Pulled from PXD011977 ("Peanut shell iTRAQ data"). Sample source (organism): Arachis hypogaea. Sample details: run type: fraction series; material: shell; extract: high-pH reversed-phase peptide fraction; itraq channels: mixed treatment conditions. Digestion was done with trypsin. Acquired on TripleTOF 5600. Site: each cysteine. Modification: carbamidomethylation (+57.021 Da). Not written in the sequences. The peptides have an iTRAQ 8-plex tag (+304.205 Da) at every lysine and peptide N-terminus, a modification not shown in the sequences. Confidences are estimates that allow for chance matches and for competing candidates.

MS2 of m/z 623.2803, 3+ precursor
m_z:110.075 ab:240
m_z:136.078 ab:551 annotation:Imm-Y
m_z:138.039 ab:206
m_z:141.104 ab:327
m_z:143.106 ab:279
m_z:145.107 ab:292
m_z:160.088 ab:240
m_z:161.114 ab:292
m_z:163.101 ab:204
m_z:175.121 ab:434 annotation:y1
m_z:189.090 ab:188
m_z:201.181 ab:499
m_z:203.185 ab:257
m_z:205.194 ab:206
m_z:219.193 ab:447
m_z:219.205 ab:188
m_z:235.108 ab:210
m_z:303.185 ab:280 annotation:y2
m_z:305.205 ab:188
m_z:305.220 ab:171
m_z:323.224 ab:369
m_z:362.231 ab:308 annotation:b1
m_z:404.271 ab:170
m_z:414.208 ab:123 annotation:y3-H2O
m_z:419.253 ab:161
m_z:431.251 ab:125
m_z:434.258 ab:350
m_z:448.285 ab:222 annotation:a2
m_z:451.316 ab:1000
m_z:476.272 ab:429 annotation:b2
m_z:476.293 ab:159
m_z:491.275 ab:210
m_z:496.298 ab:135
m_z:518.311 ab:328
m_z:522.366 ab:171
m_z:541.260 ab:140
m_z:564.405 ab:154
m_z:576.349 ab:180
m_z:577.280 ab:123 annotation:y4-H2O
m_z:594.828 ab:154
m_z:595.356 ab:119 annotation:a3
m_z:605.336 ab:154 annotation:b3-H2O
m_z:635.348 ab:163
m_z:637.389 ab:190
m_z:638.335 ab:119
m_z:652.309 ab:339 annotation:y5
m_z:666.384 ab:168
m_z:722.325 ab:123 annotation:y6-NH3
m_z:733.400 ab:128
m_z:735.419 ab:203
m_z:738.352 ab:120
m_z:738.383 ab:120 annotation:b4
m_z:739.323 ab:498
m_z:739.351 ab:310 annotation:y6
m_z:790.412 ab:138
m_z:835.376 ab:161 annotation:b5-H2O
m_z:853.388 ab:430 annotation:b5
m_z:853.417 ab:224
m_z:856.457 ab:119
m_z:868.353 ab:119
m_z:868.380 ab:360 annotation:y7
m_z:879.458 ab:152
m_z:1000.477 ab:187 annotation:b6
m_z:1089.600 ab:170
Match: GNFDDFESGYEQR
Confidence: 99%
PTMs: only the fixed ones | Elemental formula: C74[13C]7H114N21[15N]O29 | Theoretical neutral mass: 1866.8327 Da | Precursor error: -7.3 ppm | Bond coverage: 9 of 12 | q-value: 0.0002 | Observed mass: 1866.819 Da | Order taken from the database: F3-D4, G9-E11